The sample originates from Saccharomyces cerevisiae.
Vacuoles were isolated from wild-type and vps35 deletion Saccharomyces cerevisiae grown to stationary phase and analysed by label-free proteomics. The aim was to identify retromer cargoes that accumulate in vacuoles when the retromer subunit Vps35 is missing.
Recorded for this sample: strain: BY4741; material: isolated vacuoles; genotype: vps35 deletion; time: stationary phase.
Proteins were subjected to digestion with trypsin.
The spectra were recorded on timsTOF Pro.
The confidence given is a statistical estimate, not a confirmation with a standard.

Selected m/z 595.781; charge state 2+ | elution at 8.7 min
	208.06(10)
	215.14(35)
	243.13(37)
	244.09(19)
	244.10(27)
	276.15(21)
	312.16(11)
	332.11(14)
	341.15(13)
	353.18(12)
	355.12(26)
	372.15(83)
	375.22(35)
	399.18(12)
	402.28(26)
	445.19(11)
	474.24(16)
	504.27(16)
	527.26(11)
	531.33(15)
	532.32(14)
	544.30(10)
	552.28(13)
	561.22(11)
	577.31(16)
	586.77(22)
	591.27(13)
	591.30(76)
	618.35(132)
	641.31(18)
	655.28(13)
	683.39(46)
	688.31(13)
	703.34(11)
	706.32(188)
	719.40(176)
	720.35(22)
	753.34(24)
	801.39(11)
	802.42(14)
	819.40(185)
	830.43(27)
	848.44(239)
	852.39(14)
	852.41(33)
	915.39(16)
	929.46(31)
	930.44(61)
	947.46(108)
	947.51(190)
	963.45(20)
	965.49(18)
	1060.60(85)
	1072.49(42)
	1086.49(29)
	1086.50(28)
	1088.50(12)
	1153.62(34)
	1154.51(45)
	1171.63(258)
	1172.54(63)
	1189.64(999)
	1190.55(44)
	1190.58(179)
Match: NEQLDSEVEK [near certain, 99%]
Monoisotopic mass: 1189.5463 Da | Share of listed intensity explained: 24% | Backbone bonds with an ion: 7 of 9 | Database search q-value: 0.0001 | From protein: Tropomyosin-2 (TPM2, P40414) | Protein positions: 50-59 | Organism: Saccharomyces cerevisiae | Measured neutral mass: 1189.547 Da | Stretches of unproven order: N1-E2, E9-K10
Labelled peaks:
ion	m/z
y2	276.15
y3	375.22
y4	504.27
y5	591.30
y6	706.32
y7	819.40
y8	947.46
b2	244.10
b3	372.15
b8	915.39
y6-H2O	688.31
y7-H2O	801.39
y8-H2O	929.46
y8-NH3	930.44
b3-NH3	355.12
precursor-H2O++	586.77
precursor	1190.55
internal DSE	332.11
internal LDSE	445.19